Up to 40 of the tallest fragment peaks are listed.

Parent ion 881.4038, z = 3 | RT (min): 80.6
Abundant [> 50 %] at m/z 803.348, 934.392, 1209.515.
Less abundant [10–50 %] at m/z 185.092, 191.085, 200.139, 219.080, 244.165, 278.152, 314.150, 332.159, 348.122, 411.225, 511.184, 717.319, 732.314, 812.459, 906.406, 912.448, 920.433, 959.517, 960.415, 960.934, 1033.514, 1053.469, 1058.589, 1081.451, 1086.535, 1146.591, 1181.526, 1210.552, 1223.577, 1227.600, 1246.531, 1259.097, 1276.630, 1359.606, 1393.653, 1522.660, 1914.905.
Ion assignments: 191.085 = a2, 219.080 = b2, 348.122 = b3, 511.184 = b4, 717.319 = y5, 1246.531 = y10, 1359.606 = y11, 1522.660 = y12
Leading candidate: SMEYIVPATQYLDDLADHC(+57.02)LC(+57.02)K [fairly confident]
PTMs: carbamidomethylation on C19 and carbamidomethylation on C21; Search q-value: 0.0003; Precursor neutral mass: 2641.190 Da; Order not shown by the fragments: S1-M2, I5-Q10, D13-D17, H18-K22

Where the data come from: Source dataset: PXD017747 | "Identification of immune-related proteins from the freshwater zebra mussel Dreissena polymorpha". The biological material was derived from Dreissena polymorpha. The digest was prepared with trypsin. Which instrument? Q Exactive HF.